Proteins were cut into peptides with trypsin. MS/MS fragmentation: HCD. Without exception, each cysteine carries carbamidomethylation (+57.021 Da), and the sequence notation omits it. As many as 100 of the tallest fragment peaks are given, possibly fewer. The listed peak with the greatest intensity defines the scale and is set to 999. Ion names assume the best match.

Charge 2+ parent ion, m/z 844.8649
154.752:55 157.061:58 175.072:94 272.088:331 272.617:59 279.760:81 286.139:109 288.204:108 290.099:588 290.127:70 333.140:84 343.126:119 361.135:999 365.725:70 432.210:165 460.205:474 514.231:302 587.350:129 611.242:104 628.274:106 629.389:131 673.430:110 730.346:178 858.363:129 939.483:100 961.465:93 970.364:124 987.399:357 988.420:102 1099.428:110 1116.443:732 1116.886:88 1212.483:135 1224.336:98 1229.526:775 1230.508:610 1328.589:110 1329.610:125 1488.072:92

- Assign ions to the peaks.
  514.231: y4 | 628.274: y5 | 858.363: y7 | 987.399: y8 | 1116.443: y9 | 1229.526: y10 | 1328.589: y11 | 175.072: b2 | 290.099: b3 | 361.135: b4 | 460.205: b5 | 611.242: y5-17 | 970.364: y8-17 | 1099.428: y9-17 | 1212.483: y10-17 | 157.061: b2-18 | 272.088: b3-18 | 343.126: b4-18 | 333.140: a4 | 432.210: a5 | 286.139: DAV internal

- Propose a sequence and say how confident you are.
  SSDAVIEETENHDDK
Confidence: high, 99%

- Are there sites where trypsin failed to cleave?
  Zero.

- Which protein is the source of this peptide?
  Efflux transporter (nolG, Q6MIU0, Bdellovibrio bacteriovorus), residues 1050 to 1064.

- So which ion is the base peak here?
  The peak at m/z 361.135 belongs to b4, i.e. the first 4 residues (SSDA), charge 1+.

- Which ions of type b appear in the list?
  b2, b3, b4 and b5.